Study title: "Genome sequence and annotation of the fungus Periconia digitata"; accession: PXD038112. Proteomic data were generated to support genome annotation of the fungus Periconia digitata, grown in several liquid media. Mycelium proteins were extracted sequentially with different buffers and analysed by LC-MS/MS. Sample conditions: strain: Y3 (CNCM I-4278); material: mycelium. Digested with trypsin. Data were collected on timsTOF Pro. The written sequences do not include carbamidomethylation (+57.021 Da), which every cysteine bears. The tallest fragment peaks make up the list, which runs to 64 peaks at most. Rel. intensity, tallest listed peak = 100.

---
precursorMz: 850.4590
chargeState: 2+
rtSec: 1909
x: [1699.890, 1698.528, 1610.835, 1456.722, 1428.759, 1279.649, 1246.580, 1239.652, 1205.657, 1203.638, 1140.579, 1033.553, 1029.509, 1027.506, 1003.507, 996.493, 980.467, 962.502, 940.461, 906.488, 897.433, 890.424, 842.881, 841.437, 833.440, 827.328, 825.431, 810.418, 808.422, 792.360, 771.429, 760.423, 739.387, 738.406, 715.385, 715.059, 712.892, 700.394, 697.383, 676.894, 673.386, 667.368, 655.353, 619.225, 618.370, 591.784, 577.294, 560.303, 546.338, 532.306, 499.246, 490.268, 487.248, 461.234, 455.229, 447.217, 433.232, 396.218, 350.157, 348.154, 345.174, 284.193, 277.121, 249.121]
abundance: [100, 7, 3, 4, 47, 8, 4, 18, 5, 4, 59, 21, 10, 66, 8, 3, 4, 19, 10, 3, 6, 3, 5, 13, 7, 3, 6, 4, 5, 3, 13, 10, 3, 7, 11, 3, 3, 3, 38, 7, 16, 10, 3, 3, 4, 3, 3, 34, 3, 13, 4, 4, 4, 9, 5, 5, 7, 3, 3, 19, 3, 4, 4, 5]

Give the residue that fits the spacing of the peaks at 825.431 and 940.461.
Peak-to-peak difference 115.030; matches aspartate (D), residue mass 115.027.

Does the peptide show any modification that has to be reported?
Modifications to report: none.

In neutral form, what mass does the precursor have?
The neutral mass is 1698.903 Da, from (m/z − 1.00728) × 2.

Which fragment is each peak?
1027.51 y9, 1140.58 y10, 697.38 y6, 560.30 b5, 348.15 b3, 1239.65 y11, 673.39 b6, 532.31 a5, 841.44 precursor-H2O²⁺, 760.42 b7, 940.46 y8, 461.23 b4, 1003.51 b9, 825.43 y7, 808.42 y7-NH3, 249.12 a2, 1456.72 b13, 277.12 b2, 487.25 y4, 284.19 int ALV

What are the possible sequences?
FEALVISDQPIDQPK - 0.90

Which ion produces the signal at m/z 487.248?
The peak at m/z 487.248 is assigned to y4, which represents the last 4 residues (DQPK), charge 1+.

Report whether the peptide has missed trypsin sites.
No.

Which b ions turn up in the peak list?
b2, b3, b4, b5, b6, b7, b9 and b13.

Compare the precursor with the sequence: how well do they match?
Using the theoretical m/z of 850.4487, one obtains an error of +12.1 ppm.